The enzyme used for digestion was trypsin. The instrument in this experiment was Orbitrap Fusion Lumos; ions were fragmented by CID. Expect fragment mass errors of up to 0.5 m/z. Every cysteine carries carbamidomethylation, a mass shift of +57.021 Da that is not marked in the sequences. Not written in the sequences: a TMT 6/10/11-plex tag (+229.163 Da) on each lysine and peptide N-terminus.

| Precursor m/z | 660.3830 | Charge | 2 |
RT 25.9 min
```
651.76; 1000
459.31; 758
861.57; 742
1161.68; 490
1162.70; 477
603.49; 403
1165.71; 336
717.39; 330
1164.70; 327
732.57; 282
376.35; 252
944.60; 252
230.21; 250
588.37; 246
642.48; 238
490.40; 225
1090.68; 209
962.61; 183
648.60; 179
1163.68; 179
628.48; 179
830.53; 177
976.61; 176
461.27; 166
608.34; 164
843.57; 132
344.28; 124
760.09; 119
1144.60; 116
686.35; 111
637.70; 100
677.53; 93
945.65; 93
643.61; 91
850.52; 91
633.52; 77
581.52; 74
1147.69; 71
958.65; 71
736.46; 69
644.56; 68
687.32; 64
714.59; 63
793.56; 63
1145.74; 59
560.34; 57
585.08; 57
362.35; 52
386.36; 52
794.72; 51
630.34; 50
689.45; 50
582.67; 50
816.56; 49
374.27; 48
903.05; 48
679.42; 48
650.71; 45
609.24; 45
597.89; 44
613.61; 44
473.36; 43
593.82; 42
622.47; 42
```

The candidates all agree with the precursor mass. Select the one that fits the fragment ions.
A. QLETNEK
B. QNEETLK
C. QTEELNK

Option C. b and y ion matches: 3 for A, 3 for B and 11 for C.

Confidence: secure
Explained peaks:
y1	376.35
y2	490.40
y3	603.49
y4	732.57
y5	861.57
y6	962.61
b2	459.31
b3	588.37
b4	717.39
b5	830.53
b6	944.60
y4-H2O	714.59
y5-H2O	843.57
a3	560.34
a4	689.45
precursor-H2O++	651.76
b6 13C	945.65